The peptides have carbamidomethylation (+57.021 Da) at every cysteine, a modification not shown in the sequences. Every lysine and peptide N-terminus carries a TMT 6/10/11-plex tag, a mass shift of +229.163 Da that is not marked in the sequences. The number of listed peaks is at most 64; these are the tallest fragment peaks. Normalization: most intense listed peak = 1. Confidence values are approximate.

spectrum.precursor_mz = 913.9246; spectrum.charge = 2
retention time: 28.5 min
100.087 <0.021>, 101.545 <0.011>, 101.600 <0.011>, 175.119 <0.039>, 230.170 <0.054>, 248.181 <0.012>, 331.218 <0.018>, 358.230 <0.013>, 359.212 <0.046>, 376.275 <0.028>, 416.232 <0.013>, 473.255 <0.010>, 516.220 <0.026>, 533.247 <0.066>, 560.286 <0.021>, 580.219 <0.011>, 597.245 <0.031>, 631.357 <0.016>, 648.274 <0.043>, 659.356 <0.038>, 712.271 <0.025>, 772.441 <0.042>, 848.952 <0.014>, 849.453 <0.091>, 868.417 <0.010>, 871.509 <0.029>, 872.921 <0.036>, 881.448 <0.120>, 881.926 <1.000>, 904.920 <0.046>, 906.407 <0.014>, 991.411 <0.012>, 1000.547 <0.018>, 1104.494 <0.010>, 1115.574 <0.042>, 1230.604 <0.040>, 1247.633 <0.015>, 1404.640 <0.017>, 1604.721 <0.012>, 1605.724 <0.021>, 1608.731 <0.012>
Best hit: EGGSVIVEDDW(+31.99)GM(+15.99)R (90%)
Chemical formula: C73[13C]4H120N19[15N]O29S
Precursor error: -0.5 ppm
Matched intensity: 78%
Cleavages seen: 11 of 13
Protein match: Small ribosomal subunit protein bS6 (rpsF, A0A6P1ZKC4)
Position in protein: 33-46
Interpreted peaks:
y1	175.119
whole tag	230.170
a1	331.218
b1	359.212
b2	416.232
b3	473.255
y4-CH4SO	533.247
b4	560.286
y4-NH3	580.219
y4	597.245
a5	631.357
y5-CH4SO	648.274
b5	659.356
y5	712.271
b6	772.441
b7	871.509
p-CH4SO++	881.926
p-H2O++	904.920
y8-CH4SO	991.411
b8	1000.547
y9-CH4SO	1104.494
b9	1115.574
b10	1230.604
y13-CH4SO	1404.640

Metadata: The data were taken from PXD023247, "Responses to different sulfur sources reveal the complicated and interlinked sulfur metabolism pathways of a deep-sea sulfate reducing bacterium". Source organism: Oceanidesulfovibrio marinus. A sulfate-reducing bacterium isolated from deep-sea cold seep sediment was grown in sulfate-reducing medium with different added sulfur sources (sulfate, thiosulfate, sulfite, sulfide) or incubated in situ at a cold seep versus the laboratory, and its proteome was compared by TMT-labelled quantitative proteomics. The runs are high-pH reverse-phase fractions of a pooled TMT-labelled peptide mixture. Conditions of this sample: run type: fraction series; strain: CS1; material: cells. Protease for the digest: trypsin. Acquired on Q Exactive Plus with HCD.